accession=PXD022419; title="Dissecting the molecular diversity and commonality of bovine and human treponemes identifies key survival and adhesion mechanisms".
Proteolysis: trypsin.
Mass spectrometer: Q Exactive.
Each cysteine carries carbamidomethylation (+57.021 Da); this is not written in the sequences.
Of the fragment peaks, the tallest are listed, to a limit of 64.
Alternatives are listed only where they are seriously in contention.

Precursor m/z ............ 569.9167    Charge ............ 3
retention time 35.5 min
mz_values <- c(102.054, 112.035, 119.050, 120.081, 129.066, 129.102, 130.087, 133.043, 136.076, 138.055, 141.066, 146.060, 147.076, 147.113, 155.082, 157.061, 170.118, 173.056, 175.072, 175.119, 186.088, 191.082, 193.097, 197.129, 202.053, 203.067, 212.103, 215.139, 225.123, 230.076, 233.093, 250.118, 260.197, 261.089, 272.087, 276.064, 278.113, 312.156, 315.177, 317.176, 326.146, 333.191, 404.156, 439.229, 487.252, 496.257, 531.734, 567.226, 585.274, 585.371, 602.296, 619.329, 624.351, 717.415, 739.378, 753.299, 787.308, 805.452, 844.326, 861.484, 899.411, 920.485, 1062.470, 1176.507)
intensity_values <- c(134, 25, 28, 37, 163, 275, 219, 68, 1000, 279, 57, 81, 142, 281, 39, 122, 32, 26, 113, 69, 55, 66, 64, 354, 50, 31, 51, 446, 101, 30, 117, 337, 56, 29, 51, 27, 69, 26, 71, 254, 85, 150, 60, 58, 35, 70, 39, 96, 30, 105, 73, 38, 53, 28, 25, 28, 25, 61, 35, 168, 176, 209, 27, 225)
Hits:
1. ELSSDGGYCDKYWK [very strong]
Modifications: only the fixed ones
Molecular formula: C75H106N18O26S
Precursor mass error: +2.1 ppm
Bond coverage: 8 of 13
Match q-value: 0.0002
Protein match: Surface antigen BspA (TPE_1291, S6A3Q6)
Position in protein: 351-364
Neutral mass: 1706.728 Da
Order taken from the database: E1-D5
Fragment matches:
mz,ion
102.054,a1
129.102,y1-H2O
130.087,y1-NH3
133.043,imm(C(cam))
136.076,imm(Y)
147.076,int. SS-CO
147.113,y1
157.061,int. SS-H2O
173.056,int. DG
175.072,int. SS
203.067,int. SD
215.139,a2
225.123,b2-H2O
230.076,int. DGG
276.064,int. CD
278.113,int. GGY
312.156,b3-H2O
333.191,y2
496.257,y3
531.734,y7²⁺
567.226,int. YCDK
624.351,y4
739.378,y5
899.411,y6
1062.470,y7
1176.507,y9